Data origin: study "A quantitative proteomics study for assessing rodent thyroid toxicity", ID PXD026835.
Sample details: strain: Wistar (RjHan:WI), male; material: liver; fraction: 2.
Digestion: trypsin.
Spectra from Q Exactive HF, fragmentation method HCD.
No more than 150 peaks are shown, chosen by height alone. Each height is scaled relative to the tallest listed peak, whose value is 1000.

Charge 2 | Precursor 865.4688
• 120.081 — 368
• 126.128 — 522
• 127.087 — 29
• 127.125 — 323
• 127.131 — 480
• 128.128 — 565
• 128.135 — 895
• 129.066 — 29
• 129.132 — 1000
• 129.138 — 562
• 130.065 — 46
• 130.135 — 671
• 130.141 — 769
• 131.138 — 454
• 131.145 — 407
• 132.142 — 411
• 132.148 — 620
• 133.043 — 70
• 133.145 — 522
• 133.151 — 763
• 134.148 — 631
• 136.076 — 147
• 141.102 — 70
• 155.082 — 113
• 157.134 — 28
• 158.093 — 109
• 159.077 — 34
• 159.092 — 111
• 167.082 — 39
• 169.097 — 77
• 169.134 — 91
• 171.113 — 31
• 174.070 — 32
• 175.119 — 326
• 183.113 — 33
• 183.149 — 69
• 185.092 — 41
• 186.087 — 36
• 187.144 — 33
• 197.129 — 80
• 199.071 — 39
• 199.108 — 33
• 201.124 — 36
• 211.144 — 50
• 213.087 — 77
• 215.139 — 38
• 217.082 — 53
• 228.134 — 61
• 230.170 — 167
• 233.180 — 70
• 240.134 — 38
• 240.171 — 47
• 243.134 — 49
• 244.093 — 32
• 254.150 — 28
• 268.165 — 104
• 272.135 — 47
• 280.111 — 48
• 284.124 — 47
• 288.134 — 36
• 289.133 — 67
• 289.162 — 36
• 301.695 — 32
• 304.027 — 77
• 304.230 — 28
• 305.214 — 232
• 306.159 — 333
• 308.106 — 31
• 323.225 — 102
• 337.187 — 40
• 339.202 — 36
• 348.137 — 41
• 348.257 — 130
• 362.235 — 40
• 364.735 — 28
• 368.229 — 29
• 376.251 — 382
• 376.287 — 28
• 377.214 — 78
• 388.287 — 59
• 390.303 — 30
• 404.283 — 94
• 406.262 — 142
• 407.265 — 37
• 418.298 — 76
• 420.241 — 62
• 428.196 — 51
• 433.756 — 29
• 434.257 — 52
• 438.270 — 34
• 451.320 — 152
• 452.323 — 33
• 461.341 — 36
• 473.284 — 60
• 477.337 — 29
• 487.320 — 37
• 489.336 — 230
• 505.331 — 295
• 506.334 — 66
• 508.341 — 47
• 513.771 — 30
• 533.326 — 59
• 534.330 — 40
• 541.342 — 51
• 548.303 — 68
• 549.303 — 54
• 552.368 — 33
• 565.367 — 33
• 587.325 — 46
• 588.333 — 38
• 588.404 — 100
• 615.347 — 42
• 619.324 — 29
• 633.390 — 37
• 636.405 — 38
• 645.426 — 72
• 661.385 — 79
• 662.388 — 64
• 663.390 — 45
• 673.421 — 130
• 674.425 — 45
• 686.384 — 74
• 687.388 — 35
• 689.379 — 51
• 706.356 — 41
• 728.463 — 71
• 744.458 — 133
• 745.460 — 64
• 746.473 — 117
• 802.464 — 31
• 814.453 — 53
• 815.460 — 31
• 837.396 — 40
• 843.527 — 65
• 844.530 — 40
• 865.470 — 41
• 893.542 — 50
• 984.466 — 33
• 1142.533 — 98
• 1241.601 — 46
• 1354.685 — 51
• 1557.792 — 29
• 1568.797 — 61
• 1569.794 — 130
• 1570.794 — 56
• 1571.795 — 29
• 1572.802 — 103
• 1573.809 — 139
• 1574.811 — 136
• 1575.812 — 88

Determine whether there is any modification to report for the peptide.
Yes: a TMTpro tag on the N-terminus.

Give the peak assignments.
y1 +R 175.119 | y2 +M 306.159 | y5 +ALE 619.324 | y6 +S 706.356 | y7 +M 837.396 | y8 +F 984.466 | y10 +GT 1142.533 | y11 +V 1241.601 | y12 +L 1354.685 | b1 +[TMTpro]-A 376.251 | b2 +L 489.336 | b3 +V 588.404 | b4 +G 645.426 | b5 +T 746.473 | b6 +F 893.542 | y1-NH3 158.093 | y2-NH3 289.133 | b5-H2O 728.463 | a1 348.257 | a2 461.341 | prec(2+) 865.470 | immonium F 120.081 | tag ion 305.214 | reporter ion 126.128 | reporter ion 127.125 | reporter ion 127.131 | reporter ion 128.128 | reporter ion 128.135 | reporter ion 129.132 | reporter ion 129.138 | reporter ion 130.135 | reporter ion 130.141 | reporter ion 131.138 | reporter ion 131.145 | reporter ion 132.142 | reporter ion 132.148 | reporter ion 133.145 | reporter ion 133.151 | reporter ion 134.148

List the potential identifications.
[TMTpro]-ALVGTFMSALEMR (prob. 99%)

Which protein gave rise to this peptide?
Triokinase/FMN cyclase (Tkfc, Q4KLZ6), residues 298 to 310.

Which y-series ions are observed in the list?
y1, y2, y5, y6, y7, y8, y10, y11 and y12.

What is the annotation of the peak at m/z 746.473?
The signal at m/z 746.473 is annotated b5: the first 5 residues (ALVGT), charge 1+.